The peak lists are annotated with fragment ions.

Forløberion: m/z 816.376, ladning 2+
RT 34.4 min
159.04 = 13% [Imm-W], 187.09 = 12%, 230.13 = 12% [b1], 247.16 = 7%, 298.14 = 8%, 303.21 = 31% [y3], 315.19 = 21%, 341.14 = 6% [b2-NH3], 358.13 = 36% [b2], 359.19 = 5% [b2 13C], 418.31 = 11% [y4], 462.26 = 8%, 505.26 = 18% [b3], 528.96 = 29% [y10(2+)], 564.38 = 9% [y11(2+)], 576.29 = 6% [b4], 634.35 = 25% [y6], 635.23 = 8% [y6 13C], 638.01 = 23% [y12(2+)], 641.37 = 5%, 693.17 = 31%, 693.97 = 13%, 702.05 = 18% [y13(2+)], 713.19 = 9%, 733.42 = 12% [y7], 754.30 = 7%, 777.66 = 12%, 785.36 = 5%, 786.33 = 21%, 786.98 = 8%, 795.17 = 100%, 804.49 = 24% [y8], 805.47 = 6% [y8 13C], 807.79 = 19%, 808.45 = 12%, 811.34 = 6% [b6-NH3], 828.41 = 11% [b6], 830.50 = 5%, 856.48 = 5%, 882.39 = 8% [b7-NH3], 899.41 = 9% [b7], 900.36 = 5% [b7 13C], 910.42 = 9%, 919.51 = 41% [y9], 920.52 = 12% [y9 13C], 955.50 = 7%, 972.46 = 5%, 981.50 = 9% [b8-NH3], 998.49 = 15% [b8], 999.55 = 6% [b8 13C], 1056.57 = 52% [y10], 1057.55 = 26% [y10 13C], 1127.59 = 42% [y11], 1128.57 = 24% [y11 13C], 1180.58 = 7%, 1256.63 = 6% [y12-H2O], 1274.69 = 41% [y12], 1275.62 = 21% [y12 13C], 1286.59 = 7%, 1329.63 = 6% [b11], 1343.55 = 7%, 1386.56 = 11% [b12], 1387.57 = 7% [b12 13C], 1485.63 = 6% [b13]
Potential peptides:
#1 (carb)-WQFAHDAVSEDGVK (70%)
Neutral mass: 1630.737 Da

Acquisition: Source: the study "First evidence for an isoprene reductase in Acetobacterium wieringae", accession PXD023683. Sample conditions: organism: enrichment culture (Acetobacterium wieringae and Comamonas sp.); material: cells; medium: H2/bicarbonate minimal medium; treatment: no isoprene; time: 10 days. Cleavage enzyme: trypsin. How were the spectra acquired? On Orbitrap Fusion Lumos, using HCD. The fragment scans are low resolution (about ±0.5 m/z).